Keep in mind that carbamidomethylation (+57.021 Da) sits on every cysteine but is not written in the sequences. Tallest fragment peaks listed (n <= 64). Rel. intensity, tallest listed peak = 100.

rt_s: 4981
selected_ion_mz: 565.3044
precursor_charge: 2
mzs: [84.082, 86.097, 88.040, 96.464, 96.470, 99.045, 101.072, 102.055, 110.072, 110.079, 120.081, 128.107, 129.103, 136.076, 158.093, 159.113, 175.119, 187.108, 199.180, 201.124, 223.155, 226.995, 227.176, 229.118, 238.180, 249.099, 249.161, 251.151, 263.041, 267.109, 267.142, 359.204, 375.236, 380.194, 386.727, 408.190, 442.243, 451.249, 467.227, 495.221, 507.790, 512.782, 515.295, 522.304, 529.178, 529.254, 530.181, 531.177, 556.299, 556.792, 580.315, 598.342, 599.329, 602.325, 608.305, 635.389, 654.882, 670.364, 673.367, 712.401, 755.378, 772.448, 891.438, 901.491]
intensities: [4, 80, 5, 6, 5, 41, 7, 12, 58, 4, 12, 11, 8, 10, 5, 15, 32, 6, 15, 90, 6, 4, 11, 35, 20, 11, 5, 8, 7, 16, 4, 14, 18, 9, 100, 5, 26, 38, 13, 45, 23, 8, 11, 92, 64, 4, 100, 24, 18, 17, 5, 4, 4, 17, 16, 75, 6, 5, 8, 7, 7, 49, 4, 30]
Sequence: DLEHIFSLR [secure]
Modified residues: none
Theoretical neutral mass: 1128.5928 Da
Precursor mass error: +1.3 ppm
Organism: Pristionchus pacificus
Peak annotations:
386.727  y6(2+)
522.304  y4
201.124  a2
86.097  imm. L/I
635.389  y5
110.072  imm. H
772.448  y6
495.221  b4
451.249  y7(2+)
229.118  b2
175.119  y1
901.491  y7
442.243  y7-H2O(2+)
507.790  y8(2+)
556.299  prec-H2O(2+)
375.236  y3
556.792  prec-NH3(2+)
608.305  b5
267.109  internal EH
467.227  a4
102.055  imm. E
120.081  imm. F
249.099  internal EH-H2O
380.194  internal LEH
251.151  internal HI
755.378  b6
223.155  internal HI-CO
158.093  y1-NH3
88.040  a1

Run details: Species listed for the study: Caenorhabditis briggsae and Pristionchus pacificus. Sample conditions: material: whole animals (gravid adults); genotype: wild type; treatment: IgG control (rabbit IgG); time: adult; extract: immunoprecipitation. Protein digestion was performed with trypsin. Peptides were fragmented with HCD and the spectra were recorded on Q Exactive Plus.